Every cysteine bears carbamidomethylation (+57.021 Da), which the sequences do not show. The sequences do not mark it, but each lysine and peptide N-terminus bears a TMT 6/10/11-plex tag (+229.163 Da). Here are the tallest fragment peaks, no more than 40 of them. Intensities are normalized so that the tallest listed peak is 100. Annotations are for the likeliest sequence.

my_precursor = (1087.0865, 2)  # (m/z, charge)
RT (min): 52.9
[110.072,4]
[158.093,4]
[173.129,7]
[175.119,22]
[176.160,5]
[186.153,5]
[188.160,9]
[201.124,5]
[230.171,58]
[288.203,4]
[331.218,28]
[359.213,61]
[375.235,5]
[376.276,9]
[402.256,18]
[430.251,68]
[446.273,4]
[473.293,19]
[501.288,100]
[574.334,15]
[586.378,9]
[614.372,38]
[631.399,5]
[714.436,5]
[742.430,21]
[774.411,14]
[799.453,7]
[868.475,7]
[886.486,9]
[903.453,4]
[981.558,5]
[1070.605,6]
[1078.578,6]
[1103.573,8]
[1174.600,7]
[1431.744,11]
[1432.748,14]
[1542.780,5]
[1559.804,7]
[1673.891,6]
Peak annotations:
158.093 → y1-NH3
173.129 → int SL-CO
175.119 → y1
201.124 → int SL
230.171 → cleaved tag
288.203 → y2
331.218 → a1
359.213 → b1
375.235 → y3
402.256 → a2
430.251 → b2
446.273 → y4
473.293 → a3
501.288 → b3
574.334 → y5
586.378 → a4
614.372 → b4
714.436 → a5
742.430 → b5
774.411 → y7
799.453 → b6
868.475 → b7-H2O
886.486 → b7
903.453 → y8
981.558 → b8-H2O
1070.605 → b9
1078.578 → parent-NH3++
1103.573 → y10
1174.600 → y11
1431.744 → y14
1432.748 → y14 M+1
1542.780 → y15-NH3
1559.804 → y15
Rank 1: EAAIQGSLASLEAEQASIR, probability 99%
Formula: C89[13C]4H158N25[15N]O33; Calculated mass: 2172.1589 Da; Backbone bonds with an ion: 16 of 18; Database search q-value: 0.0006; Protein match: FYVE and coiled-coil domain-containing protein 1 (Fyco1, Q8VDC1); Species: Mus musculus; Stretches of unproven order: S10-L11, A13-E14

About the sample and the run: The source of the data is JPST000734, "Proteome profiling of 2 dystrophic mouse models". Sampled organism(s): Mus musculus. The sample: strain: C57BL/6 background; material: tibialis anterior muscle; health: mixed: healthy and Duchenne muscular dystrophy models; time: 16 weeks of age; multiplexed genotypes: wild type, mdx, mdx52 (3 mice each); fraction: IEF fraction 31. The proteins had been digested by trypsin. Instrument: Q Exactive, HCD.